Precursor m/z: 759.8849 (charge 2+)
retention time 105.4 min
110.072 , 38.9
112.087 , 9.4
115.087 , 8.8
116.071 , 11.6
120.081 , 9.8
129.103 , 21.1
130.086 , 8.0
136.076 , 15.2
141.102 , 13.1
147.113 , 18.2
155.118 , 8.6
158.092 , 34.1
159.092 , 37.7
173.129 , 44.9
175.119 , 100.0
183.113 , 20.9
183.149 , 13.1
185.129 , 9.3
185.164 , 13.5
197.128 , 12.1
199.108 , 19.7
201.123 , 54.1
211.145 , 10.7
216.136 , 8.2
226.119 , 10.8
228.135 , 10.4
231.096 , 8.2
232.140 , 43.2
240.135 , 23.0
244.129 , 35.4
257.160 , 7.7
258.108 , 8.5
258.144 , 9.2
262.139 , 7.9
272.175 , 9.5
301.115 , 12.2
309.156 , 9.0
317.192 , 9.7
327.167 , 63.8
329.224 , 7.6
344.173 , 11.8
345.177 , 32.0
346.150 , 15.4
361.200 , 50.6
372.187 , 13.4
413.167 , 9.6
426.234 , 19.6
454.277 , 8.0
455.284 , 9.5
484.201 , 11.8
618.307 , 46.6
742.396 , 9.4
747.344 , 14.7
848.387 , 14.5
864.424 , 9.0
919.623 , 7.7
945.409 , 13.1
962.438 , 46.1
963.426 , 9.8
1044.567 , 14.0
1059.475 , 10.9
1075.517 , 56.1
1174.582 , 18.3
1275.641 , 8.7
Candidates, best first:
1. SGVTVLNTEGAEWR [99%]
Modified residues: none
Formula: C65H103N19O23
Precursor mass error: +5.1 ppm
Bonds covered: 9 of 13
Measured neutral mass: 1517.755 Da
Order not shown by the fragments: S1-V3, G10-E12
Ions assigned: 175.119 (y1), 327.167 (b4-H2O), 1075.517 (y9), 201.123 (int. VT), 361.200 (y2), 618.307 (y5), 962.438 (y8), 173.129 (int. VT-CO), 159.092 (Imm-W), 244.129 (b3), 158.092 (y1-NH3), 345.177 (b4), 240.135 (int. GVT-H2O), 183.113 (int. VT-H2O), 426.234 (b5-H2O), 1174.582 (y10), 747.344 (y6), 848.387 (y7), 945.409 (y8-NH3), 344.173 (y2-NH3), 226.119 (b3-H2O), 228.135 (int. LN), 112.087 (Imm-R-NH3), 258.144 (int. GVT), 1275.641 (y11), 258.108 (int. EGA), 216.136 (a3), 231.096 (int. TE)

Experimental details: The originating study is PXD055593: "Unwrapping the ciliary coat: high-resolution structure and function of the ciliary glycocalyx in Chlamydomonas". organism=Chlamydomonas reinhardtii. Recorded for this sample: strain: M32; genotype: wild type; material: isolated cilia. Protein cleavage by trypsin. Mass spectrometer Q Exactive HF, fragmentation HCD.